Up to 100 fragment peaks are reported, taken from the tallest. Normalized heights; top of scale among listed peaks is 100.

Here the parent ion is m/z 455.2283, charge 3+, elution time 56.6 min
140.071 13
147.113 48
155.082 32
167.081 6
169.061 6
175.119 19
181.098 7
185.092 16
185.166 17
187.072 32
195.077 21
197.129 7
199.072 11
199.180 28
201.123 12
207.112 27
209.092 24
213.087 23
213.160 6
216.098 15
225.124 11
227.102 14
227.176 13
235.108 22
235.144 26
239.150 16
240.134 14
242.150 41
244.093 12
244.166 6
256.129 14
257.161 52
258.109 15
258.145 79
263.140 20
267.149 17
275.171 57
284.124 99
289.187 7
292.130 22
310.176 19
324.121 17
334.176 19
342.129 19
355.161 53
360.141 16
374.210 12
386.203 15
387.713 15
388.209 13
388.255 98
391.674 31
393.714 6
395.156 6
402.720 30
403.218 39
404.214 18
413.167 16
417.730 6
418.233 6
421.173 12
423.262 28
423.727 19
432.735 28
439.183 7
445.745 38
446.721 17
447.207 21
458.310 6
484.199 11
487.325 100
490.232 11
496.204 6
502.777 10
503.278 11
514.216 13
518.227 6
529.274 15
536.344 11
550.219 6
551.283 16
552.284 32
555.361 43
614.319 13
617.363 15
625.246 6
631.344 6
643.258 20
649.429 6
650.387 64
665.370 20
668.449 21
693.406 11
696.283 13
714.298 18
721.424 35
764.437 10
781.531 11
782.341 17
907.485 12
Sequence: ETEPGEAYVIQK
ID confidence: confident, 99%
Molecular formula: C60H94N14O22 | Calculated mass: 1362.6667 Da | Precursor mass error: -2.7 ppm | Intensity explained: 43% | Bond coverage: 9 of 11 | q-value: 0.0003 | From protein: Microtubule-associated protein 1B (Map1b, P15205) | Residues: 862-873 | Neutral mass: 1362.663 Da | Order not fixed by the main ion series: E1-E3
Peak annotations:
147.113	y1
213.087	b2-H2O
244.166	y4^2+
257.161	y2-H2O
258.109	internal-GEA
258.145	y2-NH3
275.171	y2
284.124	internal-EPG
334.176	internal-AYV
342.129	b3-H2O
355.161	internal-PGEA
360.141	b3
388.255	y3
413.167	internal-EPGE
421.173	internal-GEAY
439.183	b4-H2O
487.325	y4
496.204	b5-H2O
502.777	y9^2+
503.278	y9^2+ 13C
514.216	b5
518.227	internal-PGEAY
625.246	b6-H2O
643.258	b6
650.387	y5
696.283	b7-H2O
714.298	b7
721.424	y6
907.485	y8

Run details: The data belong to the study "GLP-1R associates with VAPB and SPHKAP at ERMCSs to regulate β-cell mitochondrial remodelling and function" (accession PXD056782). Biological source: Rattus norvegicus. Recorded for this sample: material: beta cell line (insulinoma cells); extract: anti-FLAG co-immunoprecipitate, on-bead tryptic digest. Peptides were produced with trypsin as the protease. The peptide ions were fragmented by HCD; the mass spectrometer was Q Exactive.